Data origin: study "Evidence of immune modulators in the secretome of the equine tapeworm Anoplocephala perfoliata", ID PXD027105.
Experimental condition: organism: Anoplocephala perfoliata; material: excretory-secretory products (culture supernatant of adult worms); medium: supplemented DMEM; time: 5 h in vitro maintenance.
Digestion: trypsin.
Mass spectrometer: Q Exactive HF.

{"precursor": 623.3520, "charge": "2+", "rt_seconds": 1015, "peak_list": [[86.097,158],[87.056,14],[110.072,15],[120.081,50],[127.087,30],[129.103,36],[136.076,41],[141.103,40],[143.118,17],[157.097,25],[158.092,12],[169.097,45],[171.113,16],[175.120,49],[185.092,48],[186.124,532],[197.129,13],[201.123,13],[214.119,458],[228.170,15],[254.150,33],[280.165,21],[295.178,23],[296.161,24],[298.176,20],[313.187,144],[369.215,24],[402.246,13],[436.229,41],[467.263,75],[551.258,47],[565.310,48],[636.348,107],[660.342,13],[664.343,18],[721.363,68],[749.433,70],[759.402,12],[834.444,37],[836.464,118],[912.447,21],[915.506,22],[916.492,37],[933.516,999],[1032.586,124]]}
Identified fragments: [(175.120, "y1"), (402.246, "y3"), (565.310, "y4"), (636.348, "y5"), (749.433, "y6"), (836.464, "y7"), (933.516, "y8"), (467.263, "y8++"), (1032.586, "y9"), (214.119, "b2"), (313.187, "b3"), (158.092, "y1-NH3"), (915.506, "y8-H2O"), (916.492, "y8-NH3"), (295.178, "b3-H2O"), (296.161, "b3-NH3"), (87.056, "a1"), (186.124, "a2"), (157.097, "int(PS-CO)"), (185.092, "int(PS)"), (197.129, "int(VP)"), (201.123, "int(SI)"), (280.165, "int(PSI-H2O)"), (298.176, "int(PSI)"), (369.215, "int(PSIA)"), (86.097, "immonium L/I"), (136.076, "immonium Y")]
Interpretation: NVVPSIAYQVR [0.99]
Molecular formula: C56H92N16O16
Calculated monoisotopic mass: 1244.6877 Da
Error: +1.4 ppm
Intensity explained: 85%
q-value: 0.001
Observed mass: 1244.689 Da
Residues whose order the peaks leave open: N1-V2, Q9-V10